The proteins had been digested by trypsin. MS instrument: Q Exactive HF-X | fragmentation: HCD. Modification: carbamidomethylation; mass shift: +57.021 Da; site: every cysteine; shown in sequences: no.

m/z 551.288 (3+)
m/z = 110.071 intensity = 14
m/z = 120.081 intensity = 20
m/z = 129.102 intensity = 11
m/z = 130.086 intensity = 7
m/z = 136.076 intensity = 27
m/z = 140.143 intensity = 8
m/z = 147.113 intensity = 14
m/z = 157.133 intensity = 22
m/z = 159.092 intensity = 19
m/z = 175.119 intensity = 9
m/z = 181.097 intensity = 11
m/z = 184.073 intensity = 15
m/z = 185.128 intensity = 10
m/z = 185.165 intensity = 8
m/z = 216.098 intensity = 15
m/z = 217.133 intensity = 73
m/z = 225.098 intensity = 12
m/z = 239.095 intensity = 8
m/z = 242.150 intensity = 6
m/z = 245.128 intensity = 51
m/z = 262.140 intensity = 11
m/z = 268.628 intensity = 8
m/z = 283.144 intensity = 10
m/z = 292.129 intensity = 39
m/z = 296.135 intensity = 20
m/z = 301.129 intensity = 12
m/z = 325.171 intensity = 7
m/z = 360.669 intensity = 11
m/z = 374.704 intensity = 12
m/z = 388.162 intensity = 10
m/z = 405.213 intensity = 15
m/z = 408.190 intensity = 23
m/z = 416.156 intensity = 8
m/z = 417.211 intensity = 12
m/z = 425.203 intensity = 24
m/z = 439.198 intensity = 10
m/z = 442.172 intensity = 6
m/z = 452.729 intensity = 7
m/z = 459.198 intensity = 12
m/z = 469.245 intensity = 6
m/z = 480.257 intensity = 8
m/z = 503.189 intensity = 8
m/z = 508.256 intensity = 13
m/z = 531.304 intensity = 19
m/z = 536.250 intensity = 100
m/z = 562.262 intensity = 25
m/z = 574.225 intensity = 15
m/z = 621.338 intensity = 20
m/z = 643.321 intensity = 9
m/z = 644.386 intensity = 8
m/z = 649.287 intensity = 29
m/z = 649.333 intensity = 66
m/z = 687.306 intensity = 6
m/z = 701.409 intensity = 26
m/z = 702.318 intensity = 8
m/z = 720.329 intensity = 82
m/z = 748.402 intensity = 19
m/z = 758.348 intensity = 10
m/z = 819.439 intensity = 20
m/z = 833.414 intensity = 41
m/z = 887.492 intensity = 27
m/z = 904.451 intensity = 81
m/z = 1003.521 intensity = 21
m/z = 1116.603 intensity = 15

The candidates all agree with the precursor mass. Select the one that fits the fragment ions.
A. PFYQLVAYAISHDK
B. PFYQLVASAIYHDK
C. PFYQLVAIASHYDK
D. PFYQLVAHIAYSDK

C.

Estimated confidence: secure, 99%
Labelled peaks:
110.071  imm H
120.081  imm F
129.102  y1-H2O
130.086  y1-NH3
136.076  imm Y
147.113  y1
157.133  int(AI-CO)
185.128  int(AI)
217.133  a2
225.098  int(SH)
242.150  int(QL)
245.128  b2
262.140  y2
292.129  int(YQ)
296.135  int(ASH)
301.129  int(HY)
360.669  y6++
388.162  int(SHY)
405.213  int(YQL)
408.190  b3
416.156  int(HYD)
417.211  y7++
425.203  y3
439.198  int(FYQ)
452.729  y8++
503.189  int(SHYD)
508.256  a4
536.250  b4
562.262  y4
621.338  a5
649.287  y5
649.333  b5
702.318  y6-H2O
720.329  y6
748.402  b6
819.439  b7
833.414  y7
904.451  y8
1003.521  y9
1116.603  y10
Probable co-eluting peptide: TNWGIWGIR (2+, m/z 551.79): y1 175.119, b2 216.098, b4 459.198, y4 531.304, y5 644.386, y6 701.409, y7 887.492